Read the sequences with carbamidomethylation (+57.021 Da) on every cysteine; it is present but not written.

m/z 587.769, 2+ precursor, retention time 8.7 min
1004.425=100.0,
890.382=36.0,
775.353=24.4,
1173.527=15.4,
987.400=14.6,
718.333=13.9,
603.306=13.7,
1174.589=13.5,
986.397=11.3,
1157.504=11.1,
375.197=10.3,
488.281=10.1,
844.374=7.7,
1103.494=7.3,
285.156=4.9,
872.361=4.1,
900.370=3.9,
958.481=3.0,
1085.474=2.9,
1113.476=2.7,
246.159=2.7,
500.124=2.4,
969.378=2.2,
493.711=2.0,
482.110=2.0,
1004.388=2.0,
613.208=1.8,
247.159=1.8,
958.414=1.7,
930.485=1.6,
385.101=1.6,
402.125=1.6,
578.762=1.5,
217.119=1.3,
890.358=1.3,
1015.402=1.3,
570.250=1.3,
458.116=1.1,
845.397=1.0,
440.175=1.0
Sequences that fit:
#1 AVNN(+0.98)GDDLEAR [0.99]
Molecular formula: C46H75N15O21
Calculated monoisotopic mass: 1173.5262 Da
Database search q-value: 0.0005
From protein: Iron-containing alcohol dehydrogenase (Amuc_1911, B2UNK9)
Species: Akkermansia muciniphila
Precursor neutral mass: 1173.523 Da
Order not shown by the fragments: E9-R11
Assigned peaks:
1004.425=100.0 [y9],
890.382=36.0 [y8],
775.353=24.4 [y7],
1173.527=15.4 [n/a],
987.400=14.6 [y9-17],
718.333=13.9 [y6],
603.306=13.7 [y5],
1174.589=13.5 [n/a],
986.397=11.3 [n/a],
1157.504=11.1 [n/a],
375.197=10.3 [y3],
488.281=10.1 [y4],
844.374=7.7 [n/a],
1103.494=7.3 [y10],
285.156=4.9 [b3],
872.361=4.1 [n/a],
900.370=3.9 [n/a],
958.481=3.0 [n/a],
1085.474=2.9 [y10-18],
1113.476=2.7 [n/a],
246.159=2.7 [n/a],
500.124=2.4 [n/a],
969.378=2.2 [n/a],
493.711=2.0 [y9-18^2],
482.110=2.0 [n/a],
1004.388=2.0 [n/a],
613.208=1.8 [n/a],
247.159=1.8 [n/a],
958.414=1.7 [n/a],
930.485=1.6 [n/a],
385.101=1.6 [n/a],
402.125=1.6 [internal NN(+0.98)GD],
578.762=1.5 [precursor-18^2],
217.119=1.3 [n/a],
890.358=1.3 [n/a],
1015.402=1.3 [n/a],
570.250=1.3 [n/a],
458.116=1.1 [n/a],
845.397=1.0 [n/a],
440.175=1.0 [b5-17]

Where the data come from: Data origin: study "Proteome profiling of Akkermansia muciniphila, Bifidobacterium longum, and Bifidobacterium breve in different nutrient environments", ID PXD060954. The biological material was derived from Akkermansia muciniphila ATCC BAA-835. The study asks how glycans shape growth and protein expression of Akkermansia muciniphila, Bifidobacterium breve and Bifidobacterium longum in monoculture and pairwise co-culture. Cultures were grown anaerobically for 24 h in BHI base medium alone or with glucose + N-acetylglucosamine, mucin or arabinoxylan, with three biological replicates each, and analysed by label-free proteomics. Sample conditions: strain: ATCC BAA-835; treatment: monoculture; medium: BHI base medium; material: cell pellet; time: 24 h. Proteins were subjected to digestion with trypsin. Instrument: timsTOF Pro.